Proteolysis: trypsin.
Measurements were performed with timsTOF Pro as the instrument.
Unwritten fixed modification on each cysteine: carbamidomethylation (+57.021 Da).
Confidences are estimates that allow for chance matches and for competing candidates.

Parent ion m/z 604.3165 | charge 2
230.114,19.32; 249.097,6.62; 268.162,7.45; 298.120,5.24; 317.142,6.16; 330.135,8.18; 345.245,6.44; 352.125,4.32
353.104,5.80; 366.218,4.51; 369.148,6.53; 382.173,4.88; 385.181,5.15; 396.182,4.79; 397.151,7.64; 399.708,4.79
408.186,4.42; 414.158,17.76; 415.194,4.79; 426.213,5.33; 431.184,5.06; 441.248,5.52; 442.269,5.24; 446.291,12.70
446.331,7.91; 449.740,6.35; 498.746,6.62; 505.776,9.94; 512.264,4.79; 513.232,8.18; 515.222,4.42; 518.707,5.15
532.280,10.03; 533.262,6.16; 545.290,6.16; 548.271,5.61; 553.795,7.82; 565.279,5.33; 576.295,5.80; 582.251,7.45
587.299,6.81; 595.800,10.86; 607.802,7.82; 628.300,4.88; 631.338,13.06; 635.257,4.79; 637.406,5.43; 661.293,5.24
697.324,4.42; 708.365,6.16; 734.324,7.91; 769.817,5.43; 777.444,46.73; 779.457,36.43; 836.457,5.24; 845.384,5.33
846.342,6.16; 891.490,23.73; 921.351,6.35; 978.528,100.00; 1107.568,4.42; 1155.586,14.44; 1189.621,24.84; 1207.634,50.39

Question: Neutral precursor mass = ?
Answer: The expression (m/z − 1.00728) × 2 evaluates to 1206.618 Da.

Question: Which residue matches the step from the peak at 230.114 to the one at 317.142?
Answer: Measured gap 87.028 versus residue mass 87.032: a match to serine (S).

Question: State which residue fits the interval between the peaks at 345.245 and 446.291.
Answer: Gap: 101.046 | Match: threonine (T) | Residue mass: 101.048

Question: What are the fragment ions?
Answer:
* 978.528 = y9
* 777.444 = y7
* 891.490 = y8
* 230.114 = b2
* 414.158 = b4-NH3
* 631.338 = int(PAYTVV)
* 446.291 = y4
* 595.800 = precursor-NH3 2+
* 330.135 = int(QSN)
* 553.795 = y10 2+
* 582.251 = b6-NH3
* 345.245 = y3
* 317.142 = b3
* 545.290 = y10-NH3 2+
* 846.342 = b8-NH3
* 845.384 = b8-H2O
* 431.184 = b4

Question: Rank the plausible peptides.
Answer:
1. TQSNPAYTVVK, secure

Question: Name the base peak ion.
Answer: m/z 978.528 is y9: the last 9 residues (SNPAYTVVK), charge 1+.